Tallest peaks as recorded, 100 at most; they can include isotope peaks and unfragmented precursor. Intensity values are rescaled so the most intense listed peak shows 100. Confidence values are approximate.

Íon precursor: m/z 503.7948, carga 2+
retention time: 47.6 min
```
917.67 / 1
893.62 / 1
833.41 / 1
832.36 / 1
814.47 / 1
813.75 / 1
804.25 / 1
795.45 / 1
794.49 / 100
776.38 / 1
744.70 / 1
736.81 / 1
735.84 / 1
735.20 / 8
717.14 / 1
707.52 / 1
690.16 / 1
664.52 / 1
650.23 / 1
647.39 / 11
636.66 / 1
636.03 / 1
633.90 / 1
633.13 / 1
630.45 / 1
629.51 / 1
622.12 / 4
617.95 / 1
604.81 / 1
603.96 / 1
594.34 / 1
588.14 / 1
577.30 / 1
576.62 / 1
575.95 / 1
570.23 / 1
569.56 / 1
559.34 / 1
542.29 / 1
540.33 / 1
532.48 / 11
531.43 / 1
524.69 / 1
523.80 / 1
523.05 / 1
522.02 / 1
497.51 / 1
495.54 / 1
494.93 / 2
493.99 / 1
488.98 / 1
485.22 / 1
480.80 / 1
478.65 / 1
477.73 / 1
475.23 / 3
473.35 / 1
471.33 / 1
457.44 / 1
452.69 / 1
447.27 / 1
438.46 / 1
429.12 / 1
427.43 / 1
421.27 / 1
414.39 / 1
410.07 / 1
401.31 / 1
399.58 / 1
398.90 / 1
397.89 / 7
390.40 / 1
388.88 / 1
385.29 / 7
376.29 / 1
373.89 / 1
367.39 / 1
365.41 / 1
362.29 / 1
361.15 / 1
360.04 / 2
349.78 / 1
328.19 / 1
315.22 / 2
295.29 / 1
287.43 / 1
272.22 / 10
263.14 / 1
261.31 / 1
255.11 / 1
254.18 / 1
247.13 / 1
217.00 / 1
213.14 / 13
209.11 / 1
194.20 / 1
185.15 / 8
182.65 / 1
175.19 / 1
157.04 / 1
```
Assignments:
272.22  y2+ +PR
385.29  y3+ +L
532.48  y4+ +F
647.39  y5+ +D
794.49  y6+ +F
397.89  y6++
213.14  b2+ +LV
475.23  b4+ +FD
622.12  b5+ +F
735.20  b6+ +L
315.22  y5-H2O++
185.15  a2+
795.45  y6+ M+1
Putative IDs:
#1 LVFDFLPR 90%
PTMs: none
Chemical formula: C50H75N11O11
Calculated mass: 1005.5648 Da
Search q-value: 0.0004
Species: Anaerotignum neopropionicum
Precursor neutral mass: 1005.575 Da

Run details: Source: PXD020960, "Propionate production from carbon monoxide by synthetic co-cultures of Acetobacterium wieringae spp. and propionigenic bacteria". Species in the dataset: Acetobacterium wieringae and Anaerotignum neopropionicum DSM 3847. Sample details: strain: Acetobacterium wieringae strain JM + Anaerotignum neopropionicum DSM 3847; material: cell pellet; treatment: carbon monoxide with 20 mM acetate; medium: basal medium with 1 mM formate, 0.1 g/L yeast extract, 20 mM acetate, CO/N2/CO2 (50:30:20) headspace; time: day 15; extract: SDS lysate, in-gel trypsin digest; fraction: gel slice 1. Digestion of the proteins employed trypsin. The peptide ions were fragmented by CID; the mass spectrometer was LTQ Orbitrap. MS2 resolution: low (0.5 m/z tolerance).